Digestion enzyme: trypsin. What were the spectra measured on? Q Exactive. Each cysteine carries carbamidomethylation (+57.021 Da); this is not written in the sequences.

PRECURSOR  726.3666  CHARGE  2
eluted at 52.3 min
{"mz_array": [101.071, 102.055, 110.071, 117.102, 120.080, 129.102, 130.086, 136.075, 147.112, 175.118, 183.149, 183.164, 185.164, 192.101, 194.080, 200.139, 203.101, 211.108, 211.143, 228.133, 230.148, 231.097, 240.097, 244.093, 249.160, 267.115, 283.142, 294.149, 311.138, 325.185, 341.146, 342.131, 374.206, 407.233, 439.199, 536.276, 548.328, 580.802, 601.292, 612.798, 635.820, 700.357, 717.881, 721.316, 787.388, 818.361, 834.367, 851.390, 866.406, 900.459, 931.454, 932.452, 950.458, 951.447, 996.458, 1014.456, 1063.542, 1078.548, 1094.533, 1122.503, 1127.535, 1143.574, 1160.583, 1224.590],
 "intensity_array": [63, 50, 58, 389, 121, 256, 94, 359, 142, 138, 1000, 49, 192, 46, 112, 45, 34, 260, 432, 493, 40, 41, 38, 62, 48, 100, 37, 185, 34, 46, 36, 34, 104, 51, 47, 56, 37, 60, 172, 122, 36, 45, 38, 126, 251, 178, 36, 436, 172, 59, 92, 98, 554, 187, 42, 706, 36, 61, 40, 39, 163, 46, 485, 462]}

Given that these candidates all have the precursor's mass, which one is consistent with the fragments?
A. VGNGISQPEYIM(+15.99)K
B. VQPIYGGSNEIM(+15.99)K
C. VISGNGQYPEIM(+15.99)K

B = VQPIYGGSNEIM(+15.99)K. How many b and y ions match? 3 for A, 11 for B and 4 for C.

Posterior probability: 99%
Peaks accounted for: {"1014.456": "y9", "950.458": "y9-CH4SO", "228.133": "b2", "1160.583": "y11-CH4SO", "1224.590": "y11", "851.390": "y8", "136.075": "Imm-Y", "211.108": "b2-NH3", "129.102": "y1-H2O", "787.388": "y8-CH4SO", "294.149": "y2", "1127.535": "y10", "147.112": "y1", "612.798": "y11++", "374.206": "int PIY", "130.086": "y1-NH3", "101.071": "Imm-Q", "580.802": "y11-CH4SO++", "536.276": "y4", "407.233": "y3", "102.055": "Imm-E", "325.185": "b3", "200.139": "a2", "230.148": "y2-CH4SO", "834.367": "y8-NH3", "1063.542": "y10-CH4SO"}